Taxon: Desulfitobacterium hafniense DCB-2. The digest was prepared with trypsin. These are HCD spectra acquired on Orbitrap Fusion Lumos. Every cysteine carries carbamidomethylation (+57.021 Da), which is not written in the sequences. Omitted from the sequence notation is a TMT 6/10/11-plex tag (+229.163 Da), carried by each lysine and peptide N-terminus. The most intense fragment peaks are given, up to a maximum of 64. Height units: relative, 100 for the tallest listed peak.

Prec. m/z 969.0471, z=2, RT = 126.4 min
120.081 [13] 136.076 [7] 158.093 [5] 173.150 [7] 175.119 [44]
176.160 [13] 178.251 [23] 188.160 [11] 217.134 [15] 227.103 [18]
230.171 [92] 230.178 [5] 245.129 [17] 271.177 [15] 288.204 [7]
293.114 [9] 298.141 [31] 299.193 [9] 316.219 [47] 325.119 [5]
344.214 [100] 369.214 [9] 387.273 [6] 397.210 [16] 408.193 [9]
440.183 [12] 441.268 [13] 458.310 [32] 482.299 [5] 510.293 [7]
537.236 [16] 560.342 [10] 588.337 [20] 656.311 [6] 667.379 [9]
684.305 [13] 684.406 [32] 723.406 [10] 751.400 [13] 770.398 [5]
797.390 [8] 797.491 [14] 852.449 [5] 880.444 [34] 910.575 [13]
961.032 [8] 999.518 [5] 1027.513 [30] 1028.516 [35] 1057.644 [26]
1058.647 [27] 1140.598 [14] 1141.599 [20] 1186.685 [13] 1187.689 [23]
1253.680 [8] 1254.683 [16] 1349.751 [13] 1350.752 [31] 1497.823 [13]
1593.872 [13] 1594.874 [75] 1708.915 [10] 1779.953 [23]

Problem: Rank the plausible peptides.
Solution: NPFYEFLLPEAVLR [0.99]

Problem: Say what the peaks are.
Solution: {"immonium F": 120.081, "immonium Y": 136.076, "y1-NH3": 158.093, "y1": 175.119, "internal-PF-CO": 217.134, "internal-PE": 227.103, "tag ion": 230.171, "internal-PF": 245.129, "y2-NH3": 271.177, "y2": 288.204, "internal-YE": 293.114, "internal-PEA": 298.141, "a1": 316.219, "b1": 344.214, "y3": 387.273, "internal-PEAV": 397.210, "internal-PFY": 408.193, "internal-FYE": 440.183, "b2": 441.268, "y4": 458.310, "internal-PEAVL": 510.293, "internal-PFYE": 537.236, "a3": 560.342, "b3": 588.337, "y6-NH3": 667.379, "internal-PFYEF": 684.305, "y6": 684.406, "a4": 723.406, "b4": 751.400, "internal-PFYEFL": 797.390, "y7": 797.491, "a5": 852.449, "b5": 880.444, "y8": 910.575, "a6": 999.518, "b6": 1027.513, "b6 13C": 1028.516, "y9": 1057.644, "y9 13C": 1058.647, "b7": 1140.598, "y10": 1186.685, "b8": 1253.680, "y11": 1349.751, "y13": 1593.872}

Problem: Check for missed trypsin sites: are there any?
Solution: No site was missed.